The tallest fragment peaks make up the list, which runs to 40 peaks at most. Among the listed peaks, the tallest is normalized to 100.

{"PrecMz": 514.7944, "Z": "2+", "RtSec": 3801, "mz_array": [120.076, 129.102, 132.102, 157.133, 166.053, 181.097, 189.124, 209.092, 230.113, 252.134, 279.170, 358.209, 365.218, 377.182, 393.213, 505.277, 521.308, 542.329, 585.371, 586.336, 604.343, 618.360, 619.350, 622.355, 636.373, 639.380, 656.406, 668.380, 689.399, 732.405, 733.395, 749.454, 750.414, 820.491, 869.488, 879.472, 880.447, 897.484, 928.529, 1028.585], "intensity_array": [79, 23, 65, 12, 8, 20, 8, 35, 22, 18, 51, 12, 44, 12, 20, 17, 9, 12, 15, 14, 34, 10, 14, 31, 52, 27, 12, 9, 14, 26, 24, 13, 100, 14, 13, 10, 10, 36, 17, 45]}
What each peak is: 132.10 y1 | 279.17 y2 | 636.37 y5 | 749.45 y6 | 820.49 y7 | 209.09 b2 | 393.21 b4 | 521.31 b5 | 622.36 b6 | 750.41 b7 | 897.48 b8 | 618.36 y5-H2O | 619.35 y5-NH3 | 604.34 b6-H2O | 732.41 b7-H2O | 879.47 b8-H2O | 880.45 b8-NH3 | 181.10 a2 | 252.13 a3 | 365.22 a4 | 869.49 a8 | 230.11 int TQ | 358.21 int KTQ | 377.18 int TQF | 505.28 int KTQF | 639.38 int PALKTQ
Hits: {"(-17.03)-QPALKTQFL": 0.99}
PTMs: cyclisation to pyroglutamate on the N-terminus
Theoretical neutral mass: 1027.5702 Da
Share of listed intensity explained: 71%
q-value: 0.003
Protein match: E1A-binding protein p400 (EP400, Q96L91)
Protein positions: 3014-3022
Measured neutral mass: 1027.574 Da
Residues the ladder does not order: Q1-P2

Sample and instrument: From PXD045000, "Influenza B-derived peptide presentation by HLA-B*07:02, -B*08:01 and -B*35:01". Species sampled: Homo sapiens. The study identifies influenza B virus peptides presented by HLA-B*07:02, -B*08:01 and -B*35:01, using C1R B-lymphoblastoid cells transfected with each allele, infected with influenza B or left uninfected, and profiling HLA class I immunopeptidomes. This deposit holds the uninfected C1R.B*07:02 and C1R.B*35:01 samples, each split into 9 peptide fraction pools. Experimental condition: strain: C1R.B*07:02; material: B-lymphoblastoid cells; genotype: transfected with HLA-B*07:02; treatment: uninfected; extract: HLA class I peptides immunopurified with W6/32 antibody; fraction: pool 9. A protease was not used on the sample before the peptides were measured. The mass spectrometer used for acquisition was Q Exactive.